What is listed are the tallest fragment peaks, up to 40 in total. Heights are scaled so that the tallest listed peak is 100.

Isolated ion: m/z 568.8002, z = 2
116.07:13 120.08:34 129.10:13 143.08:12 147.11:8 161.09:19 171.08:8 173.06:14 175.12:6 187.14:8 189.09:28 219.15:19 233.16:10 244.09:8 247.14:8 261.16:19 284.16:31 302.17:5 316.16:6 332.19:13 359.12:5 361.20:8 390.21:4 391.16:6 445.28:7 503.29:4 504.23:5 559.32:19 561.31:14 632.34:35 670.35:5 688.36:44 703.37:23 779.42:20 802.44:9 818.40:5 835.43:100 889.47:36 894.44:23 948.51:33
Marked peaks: 120.08 = immonium F, 129.10 = y1-H2O, 147.11 = y1, 161.09 = a2, 171.08 = b2-H2O, 189.09 = b2, 244.09 = int EN, 261.16 = y2, 284.16 = b3-H2O, 302.17 = b3, 332.19 = y3, 391.16 = int FEN, 445.28 = y4, 559.32 = y5, 670.35 = y6-H2O, 688.36 = y6, 818.40 = y7-NH3, 835.43 = y7, 948.51 = y8
Best hit: STIFENLANK
Reliability: confident, 99%
PTMs: none
Calculated mass: 1135.5873 Da
Mass error: -1.3 ppm
Intensity explained: 59%
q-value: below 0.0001
Protein: Serotransferrin (TF, P02787)
Position in protein: 227-236
Taxon: Homo sapiens
Observed mass: 1135.586 Da
Termini: one end was not made by the enzyme
Order not fixed by the main ion series: S1-T2

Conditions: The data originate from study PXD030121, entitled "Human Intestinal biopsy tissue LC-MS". The sample was sourced from Homo sapiens. Experimental condition: material: colon biopsy tissue; clinical group: severe ulcerative colitis; treatment: none (no infliximab history). Proteins were subjected to digestion with trypsin. Fragmentation by HCD; spectra measured on Orbitrap Exploris 480.